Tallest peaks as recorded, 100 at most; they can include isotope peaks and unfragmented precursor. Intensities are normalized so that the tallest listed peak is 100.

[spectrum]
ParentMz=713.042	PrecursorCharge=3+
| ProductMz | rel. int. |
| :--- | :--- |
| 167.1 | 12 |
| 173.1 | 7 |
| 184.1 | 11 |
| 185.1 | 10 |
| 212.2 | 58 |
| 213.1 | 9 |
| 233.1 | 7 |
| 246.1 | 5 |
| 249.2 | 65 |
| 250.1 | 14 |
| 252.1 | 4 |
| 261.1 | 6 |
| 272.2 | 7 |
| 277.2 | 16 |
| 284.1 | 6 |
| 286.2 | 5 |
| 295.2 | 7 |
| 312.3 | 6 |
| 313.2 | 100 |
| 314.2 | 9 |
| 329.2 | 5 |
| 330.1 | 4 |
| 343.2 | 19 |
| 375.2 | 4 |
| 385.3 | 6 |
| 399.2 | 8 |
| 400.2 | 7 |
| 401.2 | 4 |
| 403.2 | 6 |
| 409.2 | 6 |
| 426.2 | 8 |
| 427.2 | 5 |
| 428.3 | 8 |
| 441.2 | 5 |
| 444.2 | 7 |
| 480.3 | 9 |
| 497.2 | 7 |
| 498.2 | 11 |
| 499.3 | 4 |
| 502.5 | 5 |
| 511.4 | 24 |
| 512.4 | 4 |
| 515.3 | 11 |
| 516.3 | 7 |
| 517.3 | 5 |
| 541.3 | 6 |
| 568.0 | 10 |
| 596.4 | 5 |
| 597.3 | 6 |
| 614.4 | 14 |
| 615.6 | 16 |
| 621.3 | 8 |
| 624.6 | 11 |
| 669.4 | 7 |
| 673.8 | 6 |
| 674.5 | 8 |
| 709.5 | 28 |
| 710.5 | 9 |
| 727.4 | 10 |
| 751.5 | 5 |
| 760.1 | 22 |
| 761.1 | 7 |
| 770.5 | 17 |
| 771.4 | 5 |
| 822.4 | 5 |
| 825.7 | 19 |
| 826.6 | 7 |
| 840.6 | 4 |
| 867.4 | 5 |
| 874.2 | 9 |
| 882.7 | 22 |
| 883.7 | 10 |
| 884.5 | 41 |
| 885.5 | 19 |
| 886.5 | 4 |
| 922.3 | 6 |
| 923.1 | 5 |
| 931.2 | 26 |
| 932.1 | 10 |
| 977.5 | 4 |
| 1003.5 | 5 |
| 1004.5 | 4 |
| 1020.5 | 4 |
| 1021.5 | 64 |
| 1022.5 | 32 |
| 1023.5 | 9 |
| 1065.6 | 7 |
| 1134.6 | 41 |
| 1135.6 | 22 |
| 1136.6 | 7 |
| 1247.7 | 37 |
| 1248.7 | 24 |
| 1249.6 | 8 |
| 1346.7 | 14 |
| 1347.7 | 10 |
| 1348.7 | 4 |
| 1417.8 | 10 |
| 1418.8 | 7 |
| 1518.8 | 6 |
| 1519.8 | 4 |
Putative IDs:
* LYPNMTAVLLHNTQLDQR[Label:13C(6)15N(4)] - 99%
Modified residues: a heavy SILAC label on R18; Formula: C87[13C]6H151N23[15N]4O28S; Monoisotopic mass: 2136.1025 Da; Intensity explained: 59%; Backbone bonds with an ion: 15 of 17; Species: Homo sapiens; Precursor neutral mass: 2136.104 Da; Stretches of unproven order: L1-Y2, Q17-R18
Marked peaks:
mz,ion
167.1,y1-H2O
249.2,a2
277.2,b2
295.2,y2-H2O
313.2,y2
428.3,y3
511.4,y8(2+)
541.3,y4
568.0,y9(2+)
624.6,y10(2+)
669.4,y5
673.8,y11(2+)
709.5,y12(2+)
760.1,y13(2+)
770.5,y6
771.4,y6 iso1
825.7,y14(2+)
867.4,y7-NH3
882.7,y15(2+)
884.5,y7
885.5,y7 iso1
931.2,y16(2+)
1021.5,y8
1022.5,y8 iso1
1134.6,y9
1135.6,y9 iso1
1247.7,y10
1248.7,y10 iso1
1346.7,y11
1347.7,y11 iso1
1417.8,y12
1418.8,y12 iso1
1518.8,y13
1519.8,y13 iso1

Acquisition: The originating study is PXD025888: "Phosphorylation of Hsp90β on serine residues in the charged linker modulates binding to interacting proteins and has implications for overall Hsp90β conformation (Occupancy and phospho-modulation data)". In terms of species, the sample is from Homo sapiens. Spectrometer: Orbitrap Fusion. Fragment tolerance: 0.5 m/z.